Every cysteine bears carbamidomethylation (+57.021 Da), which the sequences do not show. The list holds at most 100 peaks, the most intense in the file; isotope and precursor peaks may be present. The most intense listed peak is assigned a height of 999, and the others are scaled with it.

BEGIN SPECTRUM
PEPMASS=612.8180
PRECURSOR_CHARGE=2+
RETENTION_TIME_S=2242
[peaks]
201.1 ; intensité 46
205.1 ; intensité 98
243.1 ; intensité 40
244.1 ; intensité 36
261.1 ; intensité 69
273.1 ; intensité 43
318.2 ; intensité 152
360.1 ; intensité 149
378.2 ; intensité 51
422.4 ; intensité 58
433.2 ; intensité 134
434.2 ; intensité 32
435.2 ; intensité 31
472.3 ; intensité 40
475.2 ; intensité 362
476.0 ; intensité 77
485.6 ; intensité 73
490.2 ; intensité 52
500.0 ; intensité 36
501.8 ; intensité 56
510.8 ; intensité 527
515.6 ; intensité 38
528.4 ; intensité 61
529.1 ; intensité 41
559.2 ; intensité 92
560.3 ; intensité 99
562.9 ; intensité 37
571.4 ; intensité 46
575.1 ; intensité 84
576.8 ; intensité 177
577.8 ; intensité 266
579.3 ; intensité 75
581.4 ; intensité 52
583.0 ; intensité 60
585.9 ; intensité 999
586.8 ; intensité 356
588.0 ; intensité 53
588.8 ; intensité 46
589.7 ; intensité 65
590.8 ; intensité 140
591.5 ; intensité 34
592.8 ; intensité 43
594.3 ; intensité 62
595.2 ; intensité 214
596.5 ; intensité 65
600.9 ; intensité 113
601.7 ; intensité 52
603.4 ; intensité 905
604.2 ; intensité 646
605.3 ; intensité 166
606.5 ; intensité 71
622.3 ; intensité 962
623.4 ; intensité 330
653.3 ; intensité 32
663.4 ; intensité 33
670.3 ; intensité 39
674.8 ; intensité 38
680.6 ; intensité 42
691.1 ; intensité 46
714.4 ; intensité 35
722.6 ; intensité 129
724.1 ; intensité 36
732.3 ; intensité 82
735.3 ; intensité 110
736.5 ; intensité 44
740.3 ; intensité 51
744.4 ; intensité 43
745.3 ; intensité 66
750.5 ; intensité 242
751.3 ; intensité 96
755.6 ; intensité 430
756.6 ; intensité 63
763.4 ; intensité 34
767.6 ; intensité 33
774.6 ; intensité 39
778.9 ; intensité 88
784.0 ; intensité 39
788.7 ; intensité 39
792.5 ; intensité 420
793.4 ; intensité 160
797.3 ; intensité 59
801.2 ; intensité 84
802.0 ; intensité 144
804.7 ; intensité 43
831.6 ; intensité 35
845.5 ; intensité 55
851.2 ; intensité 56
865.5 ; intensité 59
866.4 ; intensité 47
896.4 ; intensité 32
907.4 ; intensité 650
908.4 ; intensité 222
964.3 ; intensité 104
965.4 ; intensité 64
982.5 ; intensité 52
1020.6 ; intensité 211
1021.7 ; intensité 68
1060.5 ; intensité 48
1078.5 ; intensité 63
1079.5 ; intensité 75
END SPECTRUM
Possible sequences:
1. GFLDGIFDVNK	high
Theoretical neutral mass: 1223.6186 Da | Precursor error: +2.3 ppm | Intensity explained: 49% | Bond coverage: 9 of 10 | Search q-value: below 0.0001 | Protein match: Protein translocase subunit SecA (secA, A0ABT5UN56) | Species: Eubacterium limosum | Measured neutral mass: 1223.621 Da | Order not shown by the fragments: G1-F2
Explained peaks: b_2 (205.1), y_2 (261.1), b_3 (318.2), y_3 (360.1), b_4 (433.2), b_4 iso1 (434.2), b_5-H2O (472.3), y_4 (475.2), y_4 iso1 (476.0), b_5 (490.2), y_9++ (510.8), b_6 (603.4), y_5 (622.3), y_5 iso1 (623.4), y_6 (735.3), y_6 iso1 (736.5), b_7 (750.5), b_7 iso1 (751.3), y_7 (792.5), y_7 iso1 (793.4), b_8 (865.5), y_8 (907.4), y_8 iso1 (908.4), b_9 (964.3), b_9 iso1 (965.4), y_9 (1020.6), y_9 iso1 (1021.7), b_10-H2O (1060.5), b_10 (1078.5)

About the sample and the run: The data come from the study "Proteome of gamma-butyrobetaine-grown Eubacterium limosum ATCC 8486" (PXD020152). The sample is from Eubacterium limosum. Sample conditions: strain: ATCC 8486; genome: CP019962.1; material: cells; treatment: gamma-butyrobetaine as growth substrate; dose: 50 mM; medium: defined anaerobic low salt medium. Proteins were subjected to digestion with trypsin. Instrument used: Orbitrap Fusion. Fragment m/z values are accurate only to about 0.5.